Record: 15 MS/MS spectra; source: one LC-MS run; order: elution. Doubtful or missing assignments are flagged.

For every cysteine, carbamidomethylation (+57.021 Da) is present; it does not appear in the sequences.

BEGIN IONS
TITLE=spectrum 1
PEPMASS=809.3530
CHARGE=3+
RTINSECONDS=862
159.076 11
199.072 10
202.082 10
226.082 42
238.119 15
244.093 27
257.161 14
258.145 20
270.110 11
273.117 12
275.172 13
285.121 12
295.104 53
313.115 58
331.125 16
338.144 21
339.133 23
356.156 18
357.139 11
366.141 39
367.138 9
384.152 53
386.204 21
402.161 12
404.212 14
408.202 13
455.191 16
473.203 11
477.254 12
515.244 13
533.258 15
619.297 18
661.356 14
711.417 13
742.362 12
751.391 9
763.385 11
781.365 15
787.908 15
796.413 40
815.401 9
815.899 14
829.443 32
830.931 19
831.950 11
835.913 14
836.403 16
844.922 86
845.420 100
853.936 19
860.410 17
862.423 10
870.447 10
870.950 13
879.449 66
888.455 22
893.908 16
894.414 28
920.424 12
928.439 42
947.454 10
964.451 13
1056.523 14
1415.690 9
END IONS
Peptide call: ENSAAPS(ph)PGRPQSAS(ph)PAKEEQK
ID confidence: strong
Close rivals: ENSAAPS(ph)PGRPQS(ph)ASPAKEEQK - very weak
The peaks do not settle the modification site.
Formula: C93H154N30O42P2 | Cleavages seen: 9 of 21 | From protein: Paralemmin-1 (Palm, Q9Z0P4) | Residues whose order the peaks leave open: E1-N2, P6-S15, P16-A17, Q21-K22
Peak identities, taking the likeliest candidate:
| m/z | ion |
|---|---|
| 313.115 | b3-H2O |
| 384.152 | b4-H2O |
| 226.082 | b2-H2O |
| 928.439 | y17-H3PO4^2 |
| 796.413 | y15-H3PO4^2 |
| 829.443 | y7 |
| 244.093 | b2 |
| 386.204 | y3-H2O |
| 258.145 | y2-NH3 |
| 455.191 | b5-H2O |
| 836.403 | y15-H2O^2 |
| 331.125 | b3 |
| 533.258 | y4 |
| 257.161 | y2-H2O |
| 661.356 | y5 |
| 404.212 | y3 |
| 1056.523 | y10-H3PO4 |
| 275.172 | y2 |
| 515.244 | y4-H2O |
| 402.161 | b4 |
| 473.203 | b5 |

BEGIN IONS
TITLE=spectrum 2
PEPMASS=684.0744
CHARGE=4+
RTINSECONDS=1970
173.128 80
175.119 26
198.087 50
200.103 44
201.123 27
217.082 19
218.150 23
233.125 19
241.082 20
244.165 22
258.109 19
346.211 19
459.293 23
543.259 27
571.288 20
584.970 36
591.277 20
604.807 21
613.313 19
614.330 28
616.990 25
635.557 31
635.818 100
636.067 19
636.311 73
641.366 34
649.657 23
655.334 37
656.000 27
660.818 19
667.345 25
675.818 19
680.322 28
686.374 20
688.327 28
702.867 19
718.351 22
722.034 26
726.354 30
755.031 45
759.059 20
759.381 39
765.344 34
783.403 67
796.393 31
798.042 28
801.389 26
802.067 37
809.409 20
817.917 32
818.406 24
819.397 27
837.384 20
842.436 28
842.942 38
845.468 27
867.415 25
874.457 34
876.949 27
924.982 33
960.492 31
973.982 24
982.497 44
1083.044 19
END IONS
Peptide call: GSAQESLDTIS(ph)PKNQHDEKELQAK
ID confidence: weak
Close rivals: GSAQES(ph)LDTISPKNQHDEKELQAK - very weak; GS(ph)AQESLDTISPKNQHDEKELQAK - very weak; GSAQESLDT(ph)ISPKNQHDEKELQAK - very weak
The peaks do not settle the modification site.
From protein: Microtubule-associated protein 2 (Map2, P20357)
Peak identities, taking the likeliest candidate:
| m/z | ion |
|---|---|
| 198.087 | b3-H2O |
| 960.492 | y8 |
| 201.123 | y2-NH3 |
| 845.468 | y7 |
| 459.293 | y4 |
| 218.150 | y2 |
| 604.807 | y10-NH3^2 |
| 346.211 | y3 |
| 613.313 | y10^2 |

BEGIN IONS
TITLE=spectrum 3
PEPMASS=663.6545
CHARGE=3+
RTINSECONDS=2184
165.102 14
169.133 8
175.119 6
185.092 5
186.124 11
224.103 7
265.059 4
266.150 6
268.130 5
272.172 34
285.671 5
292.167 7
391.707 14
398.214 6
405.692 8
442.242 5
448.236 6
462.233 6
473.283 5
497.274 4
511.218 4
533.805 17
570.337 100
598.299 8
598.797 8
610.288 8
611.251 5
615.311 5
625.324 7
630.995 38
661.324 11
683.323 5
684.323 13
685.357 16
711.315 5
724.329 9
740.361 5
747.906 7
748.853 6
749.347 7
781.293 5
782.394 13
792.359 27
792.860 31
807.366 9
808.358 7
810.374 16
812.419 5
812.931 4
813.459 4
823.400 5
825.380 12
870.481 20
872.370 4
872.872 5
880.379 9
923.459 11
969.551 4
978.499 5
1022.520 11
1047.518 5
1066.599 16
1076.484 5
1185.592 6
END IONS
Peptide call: S(ph)PTENVNTPVGKDPGLAGR
ID confidence: strong
Close rivals: SPT(ph)ENVNTPVGKDPGLAGR - very weak
The peaks do not settle the modification site.
Formula: C80H134N25O32P | Cleavages seen: 11 of 18 | From protein: MAP kinase-activating death domain protein (Madd, Q80U28) | Residues whose order the peaks leave open: S1-P2, N5-T8, G15-G18
Peak identities, taking the likeliest candidate:
| m/z | ion |
|---|---|
| 570.337 | y6 |
| 630.995 | precursor-H3PO4^3 |
| 870.481 | y9 |
| 533.805 | y11^2 |
| 685.357 | y7 |
| 1066.599 | y11 |
| 825.380 | b8-H3PO4 |
| 661.324 | b13-H3PO4^2 |
| 186.124 | internal-GK |
| 724.329 | b7-H3PO4 |
| 610.288 | b6-H3PO4 |
| 747.906 | y15^2 |
| 175.119 | y1 |
| 473.283 | y5 |
| 285.671 | y6^2 |
| 812.419 | y16^2 |
| 268.130 | b3-H3PO4 |
| 511.218 | b5-H3PO4 |
| 969.551 | y10 |
| 813.459 | y8 |
| 265.059 | b2 |
| 497.274 | internal-PVGKD |

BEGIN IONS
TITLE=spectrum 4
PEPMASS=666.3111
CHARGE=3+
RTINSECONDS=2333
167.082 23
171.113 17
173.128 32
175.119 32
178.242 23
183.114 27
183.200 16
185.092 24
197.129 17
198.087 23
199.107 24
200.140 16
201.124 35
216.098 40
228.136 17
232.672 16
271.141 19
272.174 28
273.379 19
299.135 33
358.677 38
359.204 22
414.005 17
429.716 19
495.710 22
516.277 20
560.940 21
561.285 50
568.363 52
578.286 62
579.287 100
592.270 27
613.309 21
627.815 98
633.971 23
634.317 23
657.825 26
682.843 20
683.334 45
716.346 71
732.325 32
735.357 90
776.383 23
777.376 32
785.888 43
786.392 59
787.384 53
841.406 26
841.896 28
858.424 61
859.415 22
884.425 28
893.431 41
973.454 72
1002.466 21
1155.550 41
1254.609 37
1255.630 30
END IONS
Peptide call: ISQTSQVS(ph)IDAAHGYSPR
ID confidence: very strong
Formula: C81H130N25O32P | Cleavages seen: 9 of 17 | From protein: Ryanodine receptor 2 (Ryr2, E9Q401) | Residues whose order the peaks leave open: I1-S2, Q3-I9, G14-Y15
Peak identities:
| m/z | ion |
|---|---|
| 579.287 | y5 |
| 627.815 | y12-H3PO4^2 |
| 735.357 | y14-H3PO4^2 |
| 973.454 | y9 |
| 716.346 | y6 |
| 578.286 | y11-H3PO4^2 |
| 858.424 | y8 |
| 786.392 | y15-H3PO4^2 M+1 |
| 787.384 | y7 |
| 561.285 | y5-H2O |
| 785.888 | y15-H3PO4^2 |
| 1155.550 | y11-H3PO4 |
| 893.431 | y17-H3PO4^2 |
| 216.098 | internal-SQ |
| 358.677 | y6^2 |
| 1254.609 | y12-H3PO4 |
| 201.124 | b2 |
| 173.128 | a2 |
| 175.119 | y1 |
| 732.325 | y13-NH3^2 |
| 272.174 | y2 |
| 183.114 | b2-H2O |
| 841.406 | y8-NH3 |
| 185.092 | internal-SP |
| 198.087 | internal-SQ-H2O |
| 167.082 | internal-SP-H2O |
| 359.204 | y3 |
| 429.716 | y8^2 |
| 228.136 | internal-QV |
| 200.140 | internal-QV-CO |

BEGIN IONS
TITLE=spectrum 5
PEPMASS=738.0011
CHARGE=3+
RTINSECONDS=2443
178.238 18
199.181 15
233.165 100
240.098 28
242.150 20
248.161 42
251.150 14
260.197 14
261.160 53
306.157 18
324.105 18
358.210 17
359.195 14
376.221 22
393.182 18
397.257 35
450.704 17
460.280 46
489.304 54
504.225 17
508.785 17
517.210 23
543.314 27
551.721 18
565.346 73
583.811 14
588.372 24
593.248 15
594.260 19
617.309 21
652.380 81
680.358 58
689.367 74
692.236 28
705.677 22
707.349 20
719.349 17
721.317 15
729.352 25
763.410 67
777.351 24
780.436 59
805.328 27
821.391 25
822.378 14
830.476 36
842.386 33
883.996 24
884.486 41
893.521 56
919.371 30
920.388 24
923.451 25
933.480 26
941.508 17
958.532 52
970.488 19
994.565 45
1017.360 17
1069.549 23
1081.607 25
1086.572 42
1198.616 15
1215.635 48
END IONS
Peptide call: S(ph)RPSS(ph)DLNNSTLQSPAHLK
ID confidence: weak
Close rivals: S(ph)RPS(ph)SDLNNSTLQSPAHLK - very weak; SRPS(ph)S(ph)DLNNSTLQSPAHLK - very weak
The peaks do not settle the modification site.
From protein: Serine/threonine-protein kinase MARK1 (Mark1, Q8VHJ5)
Peak identities, taking the likeliest candidate:
| m/z | ion |
|---|---|
| 652.380 | y6 |
| 565.346 | y5 |
| 763.410 | y7-NH3 |
| 780.436 | y7 |
| 893.521 | y8 |
| 994.565 | y9 |
| 397.257 | y3 |
| 919.371 | b8-H3PO4 |
| 692.236 | b6-H3PO4 |
| 805.328 | b7-H3PO4 |
| 1081.607 | y10 |
| 517.210 | b9-H3PO4^2 |
| 324.105 | b2 |
| 306.157 | internal-PAH |
| 1017.360 | b8 |
| 260.197 | y2 |
Likely co-fragmented peptide: FLEQQNQVLQTK [z=2] - y2 248.161, b2 261.160, y3 376.221, y4 489.304, y5 588.372, y7 830.476, y8 958.532, y10 1215.635

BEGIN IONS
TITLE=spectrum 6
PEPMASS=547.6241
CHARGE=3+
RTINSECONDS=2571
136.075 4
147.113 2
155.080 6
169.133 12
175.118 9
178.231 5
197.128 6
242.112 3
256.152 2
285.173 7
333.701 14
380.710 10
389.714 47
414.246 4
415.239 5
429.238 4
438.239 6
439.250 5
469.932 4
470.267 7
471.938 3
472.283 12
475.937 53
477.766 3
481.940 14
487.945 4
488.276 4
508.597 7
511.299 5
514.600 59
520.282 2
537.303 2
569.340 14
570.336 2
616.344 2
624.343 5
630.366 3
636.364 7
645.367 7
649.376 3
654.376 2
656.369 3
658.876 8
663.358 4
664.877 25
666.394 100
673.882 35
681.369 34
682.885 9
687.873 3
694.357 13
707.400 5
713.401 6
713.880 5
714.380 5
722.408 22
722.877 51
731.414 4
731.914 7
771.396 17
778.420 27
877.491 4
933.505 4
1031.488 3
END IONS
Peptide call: VPGSLRPST(ph)PPPLSR
ID confidence: weak
Close rivals: VPGSLRPS(ph)TPPPLSR - weak
The peaks do not settle the modification site.
Peak identities, taking the likeliest candidate:
| m/z | ion |
|---|---|
| 666.394 | y6 |
| 514.600 | y14^3 |
| 722.877 | y13^2 |
| 673.882 | y13-H3PO4^2 |
| 722.408 | y14-H3PO4^2 |
| 771.396 | y14^2 |
| 569.340 | y5 |
| 333.701 | y6^2 |
| 694.357 | y12^2 |
| 472.283 | y4 |
| 169.133 | a2 |
| 175.118 | y1 |
| 645.367 | y12-H3PO4^2 |
| 285.173 | y5^2 |
| 197.128 | b2 |
| 155.080 | internal-PG |
| 439.250 | b9-H3PO4^2 |
| 511.299 | internal-PGSLR |
| 414.246 | internal-GSLR |
| 933.505 | y9-H3PO4 |
| 877.491 | b9-H3PO4 |
| 242.112 | internal-PGS |
| 1031.488 | y9 |
| 649.376 | y6-NH3 |

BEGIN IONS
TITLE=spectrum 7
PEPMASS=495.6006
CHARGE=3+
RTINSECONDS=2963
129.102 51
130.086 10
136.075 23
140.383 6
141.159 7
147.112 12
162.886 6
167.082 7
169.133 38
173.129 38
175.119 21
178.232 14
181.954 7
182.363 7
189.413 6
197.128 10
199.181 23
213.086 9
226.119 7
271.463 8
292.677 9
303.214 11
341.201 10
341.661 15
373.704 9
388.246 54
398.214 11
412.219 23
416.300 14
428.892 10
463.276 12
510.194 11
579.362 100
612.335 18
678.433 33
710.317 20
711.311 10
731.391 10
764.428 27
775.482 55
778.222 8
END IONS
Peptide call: S(ph)IKSDVPVYLKR
ID confidence: moderate
Close rivals: SIKS(ph)DVPVYLKR - very weak
The peaks do not settle the modification site.
From protein: Centrosomal protein of 170 kDa (Cep170, Q6A065)
Peak identities, taking the likeliest candidate:
| m/z | ion |
|---|---|
| 579.362 | y4 |
| 775.482 | y6 |
| 388.246 | y6^2 |
| 169.133 | internal-VP-CO |
| 678.433 | y5 |
| 136.075 | imm(Y) |
| 175.119 | y1 |
| 710.317 | b6 |
| 612.335 | b6-H3PO4 |
| 416.300 | y3 |
| 303.214 | y2 |
| 197.128 | internal-VP |

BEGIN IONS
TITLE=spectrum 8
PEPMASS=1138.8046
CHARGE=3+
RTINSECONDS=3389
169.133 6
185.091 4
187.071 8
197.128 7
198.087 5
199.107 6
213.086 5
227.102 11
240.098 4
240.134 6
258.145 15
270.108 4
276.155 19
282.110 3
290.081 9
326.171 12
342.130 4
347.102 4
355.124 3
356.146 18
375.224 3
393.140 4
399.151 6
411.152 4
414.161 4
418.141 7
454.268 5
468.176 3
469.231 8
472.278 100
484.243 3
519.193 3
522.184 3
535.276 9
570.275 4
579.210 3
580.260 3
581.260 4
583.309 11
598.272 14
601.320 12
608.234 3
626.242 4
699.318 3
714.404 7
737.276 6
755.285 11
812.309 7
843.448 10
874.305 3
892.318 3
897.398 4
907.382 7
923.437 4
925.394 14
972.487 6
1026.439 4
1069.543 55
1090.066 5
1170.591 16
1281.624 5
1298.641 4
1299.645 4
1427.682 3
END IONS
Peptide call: GSAES(ph)PDEGITTTEGEGECEQTPEELEPVEK
ID confidence: strong
Close rivals: GS(ph)AESPDEGITTTEGEGECEQTPEELEPVEK - very weak
The peaks do not settle the modification site.
Formula: C135H213N34O65PS | Cleavages seen: 11 of 30 | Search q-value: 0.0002 | From protein: Microtubule-associated protein 1B (Map1b, P14873) | Residues whose order the peaks leave open: G1-C19, E30-K31
Peak identities, taking the likeliest candidate:
| m/z | ion |
|---|---|
| 472.278 | y4 |
| 1069.543 | y9 |
| 276.155 | y2 |
| 356.146 | internal-PEE |
| 1170.591 | y10 |
| 258.145 | y2-H2O |
| 598.272 | internal-PEELE |
| 925.394 | b10-H3PO4 |
| 601.320 | y5 |
| 326.171 | internal-EPV |
| 583.309 | y5-H2O |
| 227.102 | internal-PE |
| 755.285 | b8-H3PO4 |
| 843.448 | y7 |
| 290.081 | internal-EC |
| 535.276 | y9^2 |
| 469.231 | internal-PEEL |
| 187.071 | internal-EG |
| 418.141 | internal-CEQ |
| 812.309 | b9-H3PO4 |
| 197.128 | internal-PV |
| 714.404 | y6 |
| 169.133 | internal-PV-CO |
| 199.107 | internal-TP |
| 399.151 | internal-PDEG |
| 972.487 | y8 |
| 1281.624 | y11-NH3 |
| 213.086 | internal-PD |
| 454.268 | y4-H2O |
| 198.087 | b3-H2O |
| 626.242 | b7-H3PO4 |
| 347.102 | internal-GEC |
| 342.130 | internal-PDE |
| 1299.645 | y11 M+1 |
| 185.091 | internal-PD-CO |
| 414.161 | b5-H3PO4 |
| 1026.439 | b11-H3PO4 |
| 1298.641 | y11 |
| 375.224 | y3 |
| 1427.682 | y12 |

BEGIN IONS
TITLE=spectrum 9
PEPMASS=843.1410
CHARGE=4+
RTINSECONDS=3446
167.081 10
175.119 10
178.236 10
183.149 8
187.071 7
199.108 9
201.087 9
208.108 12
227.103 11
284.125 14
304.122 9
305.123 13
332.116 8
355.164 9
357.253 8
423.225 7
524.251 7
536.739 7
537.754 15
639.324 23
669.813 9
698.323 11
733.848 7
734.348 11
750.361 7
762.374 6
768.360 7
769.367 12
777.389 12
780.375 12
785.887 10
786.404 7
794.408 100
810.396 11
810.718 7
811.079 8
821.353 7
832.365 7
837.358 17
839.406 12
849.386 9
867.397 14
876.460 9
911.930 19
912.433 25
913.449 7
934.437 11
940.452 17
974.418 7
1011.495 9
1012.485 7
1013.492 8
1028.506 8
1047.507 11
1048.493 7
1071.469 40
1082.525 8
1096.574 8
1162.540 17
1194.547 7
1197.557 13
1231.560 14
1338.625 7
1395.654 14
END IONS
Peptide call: SLEKGPS(ph)LSVDPEGAPSTAAGPGLPHGEGSTACR
ID confidence: very weak
Close rivals: SLEKGPSLS(ph)VDPEGAPSTAAGPGLPHGEGSTACR - very weak; S(ph)LEKGPSLSVDPEGAPSTAAGPGLPHGEGSTACR - very weak
The peaks do not settle the modification site.
From protein: Voltage-dependent N-type calcium channel subunit alpha-1B (Cacna1b, O55017)
Peak identities, taking the likeliest candidate:
| m/z | ion |
|---|---|
| 1071.469 | y10 |
| 912.433 | y19^2 M+1 |
| 911.930 | y19^2 |
| 837.358 | y8 |
| 284.125 | internal-PEG |
| 1395.654 | y14 |
| 769.367 | y16^2 |
| 698.323 | y14^2 |
| 734.348 | y15^2 M+1 |
| 175.119 | y1 |
| 355.164 | internal-PEGA |
| 669.813 | y13^2 |
| 1012.485 | b32^3 |
| 733.848 | y15^2 |
| 1338.625 | y13 |
| 974.418 | y9 |

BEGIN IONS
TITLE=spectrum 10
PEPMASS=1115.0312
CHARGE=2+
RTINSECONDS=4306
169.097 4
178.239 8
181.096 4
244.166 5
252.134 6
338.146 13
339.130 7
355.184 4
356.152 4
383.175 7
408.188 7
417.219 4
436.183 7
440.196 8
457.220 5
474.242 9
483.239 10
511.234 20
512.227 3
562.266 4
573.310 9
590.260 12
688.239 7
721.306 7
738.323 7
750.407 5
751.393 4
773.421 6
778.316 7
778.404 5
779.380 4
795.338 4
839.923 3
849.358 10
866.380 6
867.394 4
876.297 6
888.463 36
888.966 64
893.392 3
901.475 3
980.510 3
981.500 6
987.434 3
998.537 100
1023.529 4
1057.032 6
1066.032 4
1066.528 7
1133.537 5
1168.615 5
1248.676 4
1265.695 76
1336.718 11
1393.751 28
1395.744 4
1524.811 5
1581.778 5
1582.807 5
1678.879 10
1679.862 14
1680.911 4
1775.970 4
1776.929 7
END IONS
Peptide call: QSGT(ph)PPGMGAPGIPGASIVGGAGGR
ID confidence: moderate
Close rivals: QS(ph)GTPPGMGAPGIPGASIVGGAGGR - very weak
The peaks do not settle the modification site.
From protein: RAB11-binding protein RELCH (Relch, Q148V7)
Peak identities, taking the likeliest candidate:
| m/z | ion |
|---|---|
| 998.537 | y12 |
| 1265.695 | y15 |
| 888.966 | y21^2 M+1 |
| 888.463 | y21^2 |
| 1393.751 | y17 |
| 511.234 | internal-PPGMGA |
| 1336.718 | y16 |
| 1678.879 | y20 |
| 474.242 | y6 |
| 573.310 | y7 |
| 440.196 | internal-PPGMG |
| 383.175 | internal-PPGM |
| 738.323 | b8-H3PO4 |
| 1066.528 | precursor-H3PO4^2 M+1 |
| 688.239 | b7-NH3 |
| 981.500 | y12-NH3 |
| 866.380 | b10-H3PO4 |
| 773.421 | y9 |
| 876.297 | b9-NH3 |
| 252.134 | internal-PPG |
| 457.220 | y6-NH3 |
| 1524.811 | y18 |
| 1133.537 | b13-H3PO4 |
| 1248.676 | y15-NH3 |
| 795.338 | b9-H3PO4 |
| 417.219 | y5 |
| 1066.032 | precursor-H3PO4^2 |
| 356.152 | b4-H3PO4 |
| 169.097 | internal-AP |
| 901.475 | y11 |
| 839.923 | y20^2 |
| 980.510 | y12-H2O |

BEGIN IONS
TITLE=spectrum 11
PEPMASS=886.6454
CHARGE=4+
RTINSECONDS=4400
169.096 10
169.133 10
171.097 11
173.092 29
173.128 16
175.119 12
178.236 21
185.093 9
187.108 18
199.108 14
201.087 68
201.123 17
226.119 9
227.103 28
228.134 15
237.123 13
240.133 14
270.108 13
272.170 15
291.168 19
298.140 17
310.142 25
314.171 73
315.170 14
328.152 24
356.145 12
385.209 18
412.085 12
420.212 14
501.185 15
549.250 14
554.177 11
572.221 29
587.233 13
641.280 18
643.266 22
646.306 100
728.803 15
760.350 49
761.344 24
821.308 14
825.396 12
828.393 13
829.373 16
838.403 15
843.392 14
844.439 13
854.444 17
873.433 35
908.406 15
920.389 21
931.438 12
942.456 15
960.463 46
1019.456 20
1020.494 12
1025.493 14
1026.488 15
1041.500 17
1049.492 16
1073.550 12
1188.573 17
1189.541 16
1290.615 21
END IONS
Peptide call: AELAPETTET(ph)PVET(ph)PETVQATDLSLNPEEGSK
ID confidence: very weak
Close rivals: AELAPET(ph)TETPVET(ph)PETVQATDLSLNPEEGSK - very weak; AELAPETT(ph)ETPVET(ph)PETVQATDLSLNPEEGSK - very weak; AELAPETTETPVET(ph)PET(ph)VQATDLSLNPEEGSK - very weak
The peaks do not settle the modification site.
Peak identities, taking the likeliest candidate:
| m/z | ion |
|---|---|
| 646.306 | y6 |
| 314.171 | b3 |
| 201.087 | b2 |
| 760.350 | y7 |
| 960.463 | y9 |
| 873.433 | y8 |
| 173.092 | a2 |
| 227.103 | internal-PE |
| 310.142 | internal-PET-H2O |
| 328.152 | internal-PET |
| 291.168 | y3 |
| 385.209 | b4 |
| 201.123 | internal-TV |
| 298.140 | internal-APE |
| 1188.573 | y11 |
| 173.128 | internal-TV-CO |
| 1026.488 | b10-H3PO4 M+1 |
| 942.456 | b9 |
| 228.134 | internal-VQ |
| 420.212 | y4 |
| 199.108 | internal-PE-CO |
| 1025.493 | b10-H3PO4 |
| 549.250 | y5 |
| 1073.550 | y10 |
| 356.145 | internal-PEE |
| 169.096 | internal-AP |

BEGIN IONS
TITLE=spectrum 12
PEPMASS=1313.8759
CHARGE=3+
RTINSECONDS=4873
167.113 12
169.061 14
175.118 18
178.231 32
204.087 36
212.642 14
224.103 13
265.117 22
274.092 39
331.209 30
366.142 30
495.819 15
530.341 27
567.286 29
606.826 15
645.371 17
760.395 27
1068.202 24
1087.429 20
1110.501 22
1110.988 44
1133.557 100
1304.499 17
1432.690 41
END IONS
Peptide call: GQTYATEWSDDES(ph)GNPFGGNEANGGANPFEDDAKGVR
ID confidence: very weak
Close rivals: GQTYATEWS(ph)DDESGNPFGGNEANGGANPFEDDAKGVR - very weak; GQT(ph)YATEWSDDESGNPFGGNEANGGANPFEDDAKGVR - very weak; GQTYAT(ph)EWSDDESGNPFGGNEANGGANPFEDDAKGVR - very weak
The peaks do not settle the modification site.
Peak identities, taking the likeliest candidate:
| m/z | ion |
|---|---|
| 1133.557 | y10 |
| 1432.690 | y14 |
| 331.209 | y3 |
| 567.286 | y10^2 |
| 760.395 | y7 |
| 530.341 | y5 |
| 265.117 | internal-TY |
| 175.118 | y1 |
| 645.371 | y6 |
| 169.061 | b2-NH3 |

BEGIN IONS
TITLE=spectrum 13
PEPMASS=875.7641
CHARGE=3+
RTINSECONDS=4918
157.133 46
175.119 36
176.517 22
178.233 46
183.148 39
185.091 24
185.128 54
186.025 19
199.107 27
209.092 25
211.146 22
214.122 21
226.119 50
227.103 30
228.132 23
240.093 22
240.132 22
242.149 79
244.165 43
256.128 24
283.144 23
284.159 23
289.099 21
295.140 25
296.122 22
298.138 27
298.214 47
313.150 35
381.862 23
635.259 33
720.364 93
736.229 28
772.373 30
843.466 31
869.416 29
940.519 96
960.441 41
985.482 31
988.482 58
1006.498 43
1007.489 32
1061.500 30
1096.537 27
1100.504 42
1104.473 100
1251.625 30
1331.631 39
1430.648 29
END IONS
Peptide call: ALIQPSQCSPLVNISGPLDHSS(ph)PK
ID confidence: moderate
Close rivals: ALIQPSQCSPLVNISGPLDHS(ph)SPK - very weak
The peaks do not settle the modification site.
From protein: Voltage-gated inwardly rectifying potassium channel KCNH7 (Kcnh7, Q9ER47)
Peak identities, taking the likeliest candidate:
| m/z | ion |
|---|---|
| 1104.473 | y10 |
| 185.128 | b2 |
| 298.214 | b3 |
| 157.133 | a2 |
| 244.165 | y2 |
| 1006.498 | y10-H3PO4 |
| 1100.504 | y20^2 |
| 313.150 | internal-QPS |
| 635.259 | y5 |
| 985.482 | b9 |
| 772.373 | y14^2 |
| 1430.648 | y13 |
| 295.140 | internal-QPS-H2O |

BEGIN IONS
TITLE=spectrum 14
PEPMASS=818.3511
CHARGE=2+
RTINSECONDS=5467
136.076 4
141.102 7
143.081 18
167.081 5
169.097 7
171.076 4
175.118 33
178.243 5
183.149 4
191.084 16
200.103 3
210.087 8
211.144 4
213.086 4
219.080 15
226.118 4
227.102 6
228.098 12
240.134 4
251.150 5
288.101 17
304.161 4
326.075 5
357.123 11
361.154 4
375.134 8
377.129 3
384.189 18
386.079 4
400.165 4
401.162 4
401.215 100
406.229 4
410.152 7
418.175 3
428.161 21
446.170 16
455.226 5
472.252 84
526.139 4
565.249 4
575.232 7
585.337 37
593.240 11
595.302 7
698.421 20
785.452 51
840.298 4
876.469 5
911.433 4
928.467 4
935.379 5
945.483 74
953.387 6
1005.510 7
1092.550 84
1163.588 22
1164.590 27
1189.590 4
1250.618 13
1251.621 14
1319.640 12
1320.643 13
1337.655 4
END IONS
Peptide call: SMS(ph)SAFCSLLAPER
ID confidence: strong
Close rivals: S(ph)MSSAFCSLLAPER - very weak
The peaks do not settle the modification site.
Formula: C65H107N18O25PS2 | Cleavages seen: 12 of 13 | From protein: Ras and Rab interactor 1 (Rin1, Q921Q7) | Residues whose order the peaks leave open: S1-M2
Peak identities, taking the likeliest candidate:
| m/z | ion |
|---|---|
| 401.215 | y3 |
| 472.252 | y4 |
| 1092.550 | y9 |
| 945.483 | y8 |
| 785.452 | y7 |
| 585.337 | y5 |
| 175.118 | y1 |
| 1164.590 | y10 M+1 |
| 1163.588 | y10 |
| 698.421 | y6 |
| 384.189 | y3-NH3 |
| 288.101 | b3-H3PO4 |
| 191.084 | a2 |
| 446.170 | b5-H3PO4 |
| 219.080 | b2 |
| 1251.621 | y11 M+1 |
| 1320.643 | y12-H3PO4 M+1 |
| 1250.618 | y11 |
| 1319.640 | y12-H3PO4 |
| 593.240 | b6-H3PO4 |
| 375.134 | b4-H3PO4 |
| 169.097 | internal-AP |
| 141.102 | internal-AP-CO |
| 227.102 | internal-PE |
| 953.387 | b9-H3PO4 |
| 455.226 | y4-NH3 |
| 326.075 | internal-S(ph)SA |
| 526.139 | b5-H2O |
| 840.298 | b8-H3PO4 |
| 361.154 | internal-CSL |
| 386.079 | b3 |
| 304.161 | y2 |

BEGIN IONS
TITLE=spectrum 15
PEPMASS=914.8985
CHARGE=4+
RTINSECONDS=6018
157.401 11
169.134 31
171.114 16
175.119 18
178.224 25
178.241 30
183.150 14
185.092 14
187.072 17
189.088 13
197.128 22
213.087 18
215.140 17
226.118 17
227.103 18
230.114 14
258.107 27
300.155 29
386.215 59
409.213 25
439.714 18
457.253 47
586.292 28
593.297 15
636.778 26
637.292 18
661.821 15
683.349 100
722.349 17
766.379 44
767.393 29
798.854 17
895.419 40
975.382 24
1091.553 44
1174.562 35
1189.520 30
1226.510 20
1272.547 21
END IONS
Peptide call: LTYSQETCENLQEMLGELFT(ph)PVET(ph)PEAPNR
ID confidence: strong
Formula: C150H236N38O60P2S2 | Cleavages seen: 10 of 29 | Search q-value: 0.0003 | From protein: Syntaxin-binding protein 5 (Stxbp5, Q8K400) | Residues whose order the peaks leave open: L1-T2, Y3-Q5, T7-N10, L11-T20, P21-T24, P28-N29
Peak identities:
| m/z | ion |
|---|---|
| 683.349 | y6 |
| 386.215 | y3 |
| 457.253 | y4 |
| 766.379 | y7-H3PO4 |
| 1091.553 | y10-H3PO4 |
| 895.419 | y8-H3PO4 |
| 1189.520 | y10 |
| 300.155 | internal-LGE |
| 586.292 | y5 |
| 258.107 | internal-QE |
| 636.778 | y11-H3PO4^2 |
| 975.382 | y8-H2O |
| 197.128 | b2-H2O |
| 1272.547 | y11-H3PO4 |
| 1226.510 | b10 |
| 175.119 | y1 |
| 227.103 | internal-PE |
| 215.140 | b2 |
| 187.072 | internal-GE |
| 722.349 | b6 |
| 171.114 | internal-LG |
| 593.297 | b5 |
| 230.114 | internal-QE-CO |

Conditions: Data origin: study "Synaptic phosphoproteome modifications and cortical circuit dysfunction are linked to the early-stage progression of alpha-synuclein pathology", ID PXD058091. Sample source (organism): Mus musculus. Sample conditions: strain: C57; material: sensorimotor cortex homogenate; treatment: monomeric alpha-synuclein (control); time: 3 months post-injection; extract: phosphopeptide enrichment (PolyMAC). Digested with trypsin. Instrument and fragmentation method: Orbitrap Fusion Lumos, HCD.